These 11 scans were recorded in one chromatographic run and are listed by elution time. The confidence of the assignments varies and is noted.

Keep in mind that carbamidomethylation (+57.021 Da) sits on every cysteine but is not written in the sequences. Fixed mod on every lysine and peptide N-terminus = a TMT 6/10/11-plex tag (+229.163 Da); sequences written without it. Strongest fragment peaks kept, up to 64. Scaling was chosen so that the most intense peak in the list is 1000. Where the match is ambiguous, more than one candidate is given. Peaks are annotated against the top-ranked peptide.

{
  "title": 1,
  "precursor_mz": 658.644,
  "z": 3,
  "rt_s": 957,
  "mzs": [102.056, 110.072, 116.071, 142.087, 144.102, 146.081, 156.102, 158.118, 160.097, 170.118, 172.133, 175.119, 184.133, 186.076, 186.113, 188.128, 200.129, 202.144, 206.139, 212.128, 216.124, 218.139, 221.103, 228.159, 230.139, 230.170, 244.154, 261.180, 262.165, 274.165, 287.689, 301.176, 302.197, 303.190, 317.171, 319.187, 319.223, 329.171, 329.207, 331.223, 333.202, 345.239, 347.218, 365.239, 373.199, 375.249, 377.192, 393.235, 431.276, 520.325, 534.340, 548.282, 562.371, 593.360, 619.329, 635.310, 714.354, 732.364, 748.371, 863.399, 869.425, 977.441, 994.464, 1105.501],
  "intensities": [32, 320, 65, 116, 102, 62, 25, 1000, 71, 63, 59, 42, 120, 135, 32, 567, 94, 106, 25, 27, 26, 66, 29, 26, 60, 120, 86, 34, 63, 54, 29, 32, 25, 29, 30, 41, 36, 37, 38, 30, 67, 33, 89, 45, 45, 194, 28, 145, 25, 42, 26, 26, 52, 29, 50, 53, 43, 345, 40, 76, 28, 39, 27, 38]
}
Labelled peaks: 175.12 is y1, 548.28 is y5, 635.31 is y6, 732.36 is y7, 869.43 is y8, 393.24 is b1, 619.33 is b3, 748.37 is b4, 863.40 is b5, 977.44 is b6, 1105.50 is b7, 714.35 is y7-H2O, 365.24 is a1, 102.06 is imm. E, 110.07 is imm. H, 230.17 is whole tag
Peptide: YPEEDNQHPSSAQSR
Reliability: 99%
Modified residues: only the fixed ones
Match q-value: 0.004

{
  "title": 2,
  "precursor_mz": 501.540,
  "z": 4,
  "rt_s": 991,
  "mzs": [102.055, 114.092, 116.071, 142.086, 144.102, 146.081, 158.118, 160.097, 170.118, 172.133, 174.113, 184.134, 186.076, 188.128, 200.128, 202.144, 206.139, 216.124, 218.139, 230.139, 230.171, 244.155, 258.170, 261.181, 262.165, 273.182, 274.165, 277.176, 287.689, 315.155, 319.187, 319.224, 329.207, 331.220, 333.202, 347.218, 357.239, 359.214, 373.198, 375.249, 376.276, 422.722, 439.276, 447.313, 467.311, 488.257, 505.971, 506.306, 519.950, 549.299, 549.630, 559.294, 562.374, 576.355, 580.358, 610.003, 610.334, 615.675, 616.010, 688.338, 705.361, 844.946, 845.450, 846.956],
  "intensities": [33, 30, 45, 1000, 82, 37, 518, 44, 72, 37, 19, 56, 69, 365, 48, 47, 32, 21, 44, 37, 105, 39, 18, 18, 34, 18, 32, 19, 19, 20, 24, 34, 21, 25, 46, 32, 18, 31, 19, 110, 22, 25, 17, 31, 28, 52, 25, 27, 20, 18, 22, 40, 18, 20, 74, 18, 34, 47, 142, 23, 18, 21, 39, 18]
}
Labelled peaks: 376.28 is y1, 447.31 is y2, 576.36 is y3, 467.31 is y4^2+, 580.36 is y6^2+, 439.28 is y7^3+, 505.97 is y9^3+, 359.21 is b1, 488.26 is b2, 559.29 is b3, 688.34 is b4, 422.72 is b5^2+, 331.22 is a1, 102.06 is imm. E, 230.17 is whole tag, 506.31 is y9^3+ M+1
Peptide: EEAERPEKEAK
Reliability: 90%
Modified residues: only the fixed ones
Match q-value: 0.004

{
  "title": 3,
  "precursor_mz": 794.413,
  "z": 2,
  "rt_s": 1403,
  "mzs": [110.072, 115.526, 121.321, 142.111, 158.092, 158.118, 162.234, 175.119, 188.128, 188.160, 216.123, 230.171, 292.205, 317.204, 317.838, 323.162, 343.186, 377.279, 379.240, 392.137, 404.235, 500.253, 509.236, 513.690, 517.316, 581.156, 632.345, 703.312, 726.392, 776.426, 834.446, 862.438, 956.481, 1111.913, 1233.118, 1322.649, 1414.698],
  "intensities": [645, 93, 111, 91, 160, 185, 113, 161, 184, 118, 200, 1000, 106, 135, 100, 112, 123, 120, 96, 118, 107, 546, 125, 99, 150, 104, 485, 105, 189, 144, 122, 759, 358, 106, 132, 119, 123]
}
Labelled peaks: 175.12 is y1, 726.39 is y6, 956.48 is y8, 317.20 is b1, 404.24 is b2, 517.32 is b3, 632.35 is b4, 862.44 is b6, 500.25 is b7^2+, 158.09 is y1-NH3, 834.45 is a6, 110.07 is imm. H, 230.17 is whole tag
Peptide: SSIDTEHVVSER
Reliability: 99%
Modified residues: only the fixed ones
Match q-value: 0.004

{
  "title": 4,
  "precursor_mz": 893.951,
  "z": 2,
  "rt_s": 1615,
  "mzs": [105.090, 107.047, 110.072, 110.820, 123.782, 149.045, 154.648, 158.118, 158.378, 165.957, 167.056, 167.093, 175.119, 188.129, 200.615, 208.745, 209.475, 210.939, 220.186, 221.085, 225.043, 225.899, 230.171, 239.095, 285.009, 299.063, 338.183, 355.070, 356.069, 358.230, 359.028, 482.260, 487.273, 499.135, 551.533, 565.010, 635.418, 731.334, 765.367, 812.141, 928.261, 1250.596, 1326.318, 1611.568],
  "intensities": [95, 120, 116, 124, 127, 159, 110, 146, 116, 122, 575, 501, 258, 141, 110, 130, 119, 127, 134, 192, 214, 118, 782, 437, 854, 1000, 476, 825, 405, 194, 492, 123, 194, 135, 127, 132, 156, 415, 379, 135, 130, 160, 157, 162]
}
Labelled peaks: nothing assigned
Peptide: no peptide assigned

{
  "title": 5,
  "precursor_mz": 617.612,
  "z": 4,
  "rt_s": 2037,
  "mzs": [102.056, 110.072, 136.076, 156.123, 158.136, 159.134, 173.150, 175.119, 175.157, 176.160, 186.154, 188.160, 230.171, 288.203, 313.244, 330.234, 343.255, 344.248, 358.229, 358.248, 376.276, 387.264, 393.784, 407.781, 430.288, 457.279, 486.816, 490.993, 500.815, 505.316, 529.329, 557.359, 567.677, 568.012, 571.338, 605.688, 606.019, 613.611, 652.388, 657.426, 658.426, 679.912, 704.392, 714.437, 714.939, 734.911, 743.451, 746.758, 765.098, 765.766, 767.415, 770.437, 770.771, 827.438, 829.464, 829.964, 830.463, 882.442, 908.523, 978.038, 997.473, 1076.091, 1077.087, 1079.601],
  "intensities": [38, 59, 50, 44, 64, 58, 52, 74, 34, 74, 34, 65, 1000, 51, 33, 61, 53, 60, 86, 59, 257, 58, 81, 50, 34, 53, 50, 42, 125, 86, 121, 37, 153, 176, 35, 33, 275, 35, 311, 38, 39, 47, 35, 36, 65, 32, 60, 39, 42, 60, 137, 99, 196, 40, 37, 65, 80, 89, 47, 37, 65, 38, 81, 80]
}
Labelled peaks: 376.28 is y1, 505.32 is y2, 652.39 is y3, 767.42 is y4, 882.44 is y5, 997.47 is y6, 827.44 is y10^2+, 358.23 is b1, 358.25 is b2^2+, 407.78 is b3^2+, 500.82 is b5^2+, 557.36 is b6^2+, 490.99 is b7^3+, 529.33 is b8^3+, 567.68 is b9^3+, 908.52 is b10^2+, 606.02 is b10^3+, 330.23 is a1, 102.06 is imm. E, 230.17 is whole tag, 568.01 is b9^3+ M+1
Peptide: QKVGELKDDDFEK
Reliability: 99%
Modified residues: only the fixed ones
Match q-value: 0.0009

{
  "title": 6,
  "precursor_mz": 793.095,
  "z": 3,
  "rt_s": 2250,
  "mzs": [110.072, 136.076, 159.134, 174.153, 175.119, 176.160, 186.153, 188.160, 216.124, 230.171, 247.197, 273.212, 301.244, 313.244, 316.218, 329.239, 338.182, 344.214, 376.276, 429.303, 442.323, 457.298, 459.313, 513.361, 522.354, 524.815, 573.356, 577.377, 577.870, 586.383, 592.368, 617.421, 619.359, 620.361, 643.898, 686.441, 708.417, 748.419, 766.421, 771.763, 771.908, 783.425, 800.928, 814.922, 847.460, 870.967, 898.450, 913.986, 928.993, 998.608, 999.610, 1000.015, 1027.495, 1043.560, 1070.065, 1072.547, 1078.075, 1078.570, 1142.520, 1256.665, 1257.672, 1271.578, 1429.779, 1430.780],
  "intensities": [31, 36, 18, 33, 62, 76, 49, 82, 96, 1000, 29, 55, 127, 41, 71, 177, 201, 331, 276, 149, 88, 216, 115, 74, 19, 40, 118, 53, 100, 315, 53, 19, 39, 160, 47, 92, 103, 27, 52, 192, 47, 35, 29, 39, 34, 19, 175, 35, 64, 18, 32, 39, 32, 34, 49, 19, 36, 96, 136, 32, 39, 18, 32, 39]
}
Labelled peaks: 376.28 is y1, 344.21 is b1, 457.30 is b2, 620.36 is b3, 783.43 is b4, 898.45 is b5, 1027.50 is b6, 1142.52 is b7, 870.97 is b10^2+, 459.31 is y2-CH4SO, 573.36 is y3-CH4SO, 686.44 is y4-CH4SO, 316.22 is a1, 429.30 is a2, 592.37 is a3, 771.76 is precursor-CH4SO^3+, 136.08 is imm. Y, 230.17 is whole tag
Peptide: NLYYDEDQKLNM(ox)K
Reliability: 99%
Modified residues: oxidation on M12
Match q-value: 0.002

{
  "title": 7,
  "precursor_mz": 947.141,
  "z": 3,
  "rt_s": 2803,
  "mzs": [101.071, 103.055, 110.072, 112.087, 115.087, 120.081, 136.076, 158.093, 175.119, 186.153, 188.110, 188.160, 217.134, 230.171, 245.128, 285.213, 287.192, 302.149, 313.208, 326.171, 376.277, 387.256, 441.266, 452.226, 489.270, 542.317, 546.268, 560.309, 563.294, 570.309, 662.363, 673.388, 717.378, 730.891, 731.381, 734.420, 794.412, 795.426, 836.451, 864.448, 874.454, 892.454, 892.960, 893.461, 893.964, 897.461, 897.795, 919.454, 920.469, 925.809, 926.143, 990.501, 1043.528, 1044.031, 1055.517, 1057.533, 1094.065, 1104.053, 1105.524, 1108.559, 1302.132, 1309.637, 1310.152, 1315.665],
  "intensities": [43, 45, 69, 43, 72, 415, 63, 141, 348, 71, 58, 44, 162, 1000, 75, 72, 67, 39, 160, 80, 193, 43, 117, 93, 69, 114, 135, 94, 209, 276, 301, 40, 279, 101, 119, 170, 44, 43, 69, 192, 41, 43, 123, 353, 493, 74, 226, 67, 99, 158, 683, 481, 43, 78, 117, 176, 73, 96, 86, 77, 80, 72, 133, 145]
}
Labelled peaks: 175.12 is y1, 563.29 is y5, 662.36 is y6, 990.50 is y9, 1105.52 is y10, 1315.67 is y12, 892.45 is y17^2+, 158.09 is y1-NH3, 245.13 is y2-NH3, 302.15 is y3-NH3, 546.27 is y5-NH3, 441.27 is b2-CH4SO, 570.31 is b3-CH4SO, 717.38 is b4-CH4SO, 864.45 is b5-CH4SO, 925.81 is precursor-CH4SO^3+, 326.17 is int. PLD, 101.07 is imm. Q, 112.09 is imm. R-NH3, 120.08 is imm. F, 230.17 is whole tag
Peptide: M(ox)QEFFQPASGRPLDAQEVPFGSR
Reliability: 90%
Modified residues: oxidation on M1
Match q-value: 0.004

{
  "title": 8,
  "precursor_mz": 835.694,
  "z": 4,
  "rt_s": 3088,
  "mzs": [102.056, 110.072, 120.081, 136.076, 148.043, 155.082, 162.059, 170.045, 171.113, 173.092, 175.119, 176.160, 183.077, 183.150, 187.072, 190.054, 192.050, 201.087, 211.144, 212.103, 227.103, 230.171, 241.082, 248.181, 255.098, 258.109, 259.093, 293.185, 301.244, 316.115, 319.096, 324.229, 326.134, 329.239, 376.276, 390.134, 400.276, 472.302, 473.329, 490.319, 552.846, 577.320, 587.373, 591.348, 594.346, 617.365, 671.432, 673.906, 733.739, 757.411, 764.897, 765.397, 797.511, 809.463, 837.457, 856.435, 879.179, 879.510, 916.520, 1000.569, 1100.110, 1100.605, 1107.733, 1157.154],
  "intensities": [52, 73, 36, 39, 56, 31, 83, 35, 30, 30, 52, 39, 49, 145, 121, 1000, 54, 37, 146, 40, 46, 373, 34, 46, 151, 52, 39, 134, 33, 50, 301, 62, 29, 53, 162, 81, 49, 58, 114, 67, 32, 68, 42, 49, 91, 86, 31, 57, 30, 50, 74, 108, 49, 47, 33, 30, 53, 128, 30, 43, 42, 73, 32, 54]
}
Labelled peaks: nothing assigned
Peptide: no reliable match

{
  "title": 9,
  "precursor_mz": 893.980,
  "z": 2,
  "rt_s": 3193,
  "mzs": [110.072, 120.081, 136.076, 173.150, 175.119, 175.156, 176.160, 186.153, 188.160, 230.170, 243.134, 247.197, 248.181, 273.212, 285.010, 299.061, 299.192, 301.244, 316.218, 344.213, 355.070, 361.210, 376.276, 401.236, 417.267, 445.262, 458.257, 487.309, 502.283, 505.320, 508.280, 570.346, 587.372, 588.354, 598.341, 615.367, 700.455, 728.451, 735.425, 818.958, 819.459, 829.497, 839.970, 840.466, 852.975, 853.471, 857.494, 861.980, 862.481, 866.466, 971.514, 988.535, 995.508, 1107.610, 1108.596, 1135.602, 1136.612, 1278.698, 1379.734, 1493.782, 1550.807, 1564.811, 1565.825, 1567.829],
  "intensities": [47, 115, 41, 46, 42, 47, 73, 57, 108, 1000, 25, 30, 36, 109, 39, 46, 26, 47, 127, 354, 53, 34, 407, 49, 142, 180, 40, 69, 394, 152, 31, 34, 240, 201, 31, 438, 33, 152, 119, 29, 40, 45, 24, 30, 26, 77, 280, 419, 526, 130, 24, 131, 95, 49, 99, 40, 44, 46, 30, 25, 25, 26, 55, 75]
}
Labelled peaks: 376.28 is y1, 505.32 is y2, 344.21 is b1, 445.26 is b2, 502.28 is b3, 615.37 is b4, 728.45 is b5, 857.49 is b6, 988.54 is b7, 1135.60 is b8, 487.31 is y2-H2O, 588.35 is y3-CH4SO, 735.43 is y4-CH4SO, 866.47 is y5-CH4SO, 995.51 is y6-CH4SO, 1108.60 is y7-CH4SO, 1278.70 is y9-CH4SO, 598.34 is b4-NH3, 840.47 is b6-NH3, 971.51 is b7-NH3, 316.22 is a1, 417.27 is a2, 587.37 is a4, 700.46 is a5, 829.50 is a6, 1107.61 is a8, 861.98 is precursor-CH4SO^2+, 243.13 is int. IE, 120.08 is imm. F, 230.17 is whole tag, 862.48 is precursor-CH4SO^2+ M+1, 1136.61 is b8 M+1
Peptide: NTGIIEMFM(ox)EK
Reliability: 99%
Modified residues: oxidation on M9
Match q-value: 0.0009

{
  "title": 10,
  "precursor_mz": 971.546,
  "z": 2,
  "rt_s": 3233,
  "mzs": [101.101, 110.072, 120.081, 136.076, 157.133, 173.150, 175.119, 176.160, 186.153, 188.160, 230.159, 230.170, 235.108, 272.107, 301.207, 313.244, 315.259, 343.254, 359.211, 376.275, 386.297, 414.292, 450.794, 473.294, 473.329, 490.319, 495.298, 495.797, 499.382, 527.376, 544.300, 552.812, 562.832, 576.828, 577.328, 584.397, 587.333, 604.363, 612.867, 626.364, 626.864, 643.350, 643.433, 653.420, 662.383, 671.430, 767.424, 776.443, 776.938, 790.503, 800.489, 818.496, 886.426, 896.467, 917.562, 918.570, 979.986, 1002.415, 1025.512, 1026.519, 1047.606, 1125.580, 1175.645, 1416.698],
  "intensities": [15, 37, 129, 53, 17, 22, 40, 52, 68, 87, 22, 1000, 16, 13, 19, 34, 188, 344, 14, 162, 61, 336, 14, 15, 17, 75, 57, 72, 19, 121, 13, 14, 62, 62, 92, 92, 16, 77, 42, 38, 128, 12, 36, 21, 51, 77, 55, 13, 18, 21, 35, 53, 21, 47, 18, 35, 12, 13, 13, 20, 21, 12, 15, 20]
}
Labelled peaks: 376.28 is y1, 490.32 is y2, 604.36 is y3, 767.42 is y4, 896.47 is y5, 1025.51 is y6, 343.25 is b1, 414.29 is b2, 527.38 is b3, 584.40 is b4, 671.43 is b5, 818.50 is b6, 917.56 is b7, 1175.65 is b9, 473.29 is y2-NH3, 587.33 is y3-NH3, 653.42 is b5-H2O, 800.49 is b6-H2O, 315.26 is a1, 386.30 is a2, 499.38 is a3, 643.43 is a5, 790.50 is a6, 235.11 is int. SF, 120.08 is imm. F, 136.08 is imm. Y, 230.17 is whole tag
Peptide: LALGSFVEEYNNK
Reliability: 90%
Modified residues: only the fixed ones
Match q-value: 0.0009

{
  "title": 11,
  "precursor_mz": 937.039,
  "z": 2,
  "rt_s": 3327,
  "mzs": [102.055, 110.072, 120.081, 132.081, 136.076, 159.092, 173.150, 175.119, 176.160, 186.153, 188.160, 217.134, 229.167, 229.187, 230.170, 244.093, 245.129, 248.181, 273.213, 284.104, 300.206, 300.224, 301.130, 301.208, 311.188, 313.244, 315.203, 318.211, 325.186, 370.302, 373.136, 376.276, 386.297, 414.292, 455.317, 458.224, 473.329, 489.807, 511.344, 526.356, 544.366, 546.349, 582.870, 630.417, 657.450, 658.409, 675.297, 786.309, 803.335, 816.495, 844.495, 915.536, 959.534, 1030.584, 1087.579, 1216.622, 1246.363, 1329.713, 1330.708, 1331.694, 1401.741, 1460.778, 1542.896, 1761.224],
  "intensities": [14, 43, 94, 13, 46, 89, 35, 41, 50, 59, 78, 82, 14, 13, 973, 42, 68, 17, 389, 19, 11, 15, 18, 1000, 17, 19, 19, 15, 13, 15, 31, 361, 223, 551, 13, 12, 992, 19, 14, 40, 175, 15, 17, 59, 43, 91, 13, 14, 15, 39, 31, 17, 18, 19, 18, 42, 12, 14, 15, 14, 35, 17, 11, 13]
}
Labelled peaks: 376.28 is y1, 473.33 is y2, 544.37 is y3, 657.45 is y4, 915.54 is y6, 301.21 is b1, 414.29 is b2, 511.34 is b3, 658.41 is b4, 844.50 is b5, 1087.58 is b7, 1216.62 is b8, 1329.71 is b9, 455.32 is y2-H2O, 526.36 is y3-H2O, 273.21 is a1, 386.30 is a2, 630.42 is a4, 816.50 is a5, 217.13 is int. PF-CO, 244.09 is int. NE, 245.13 is int. PF, 301.13 is int. WN, 373.14 is int. NEE, 803.34 is int. PFWNEE, 102.06 is imm. E, 120.08 is imm. F, 159.09 is imm. W, 230.17 is whole tag, 1330.71 is b9 M+1
Peptide: ALPFWNEEIAPK
Reliability: 99%
Modified residues: only the fixed ones
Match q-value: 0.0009

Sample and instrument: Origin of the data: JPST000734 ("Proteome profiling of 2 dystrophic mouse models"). Organism: Mus musculus. Protease: trypsin. Spectra were acquired by HCD fragmentation; the instrument was Q Exactive.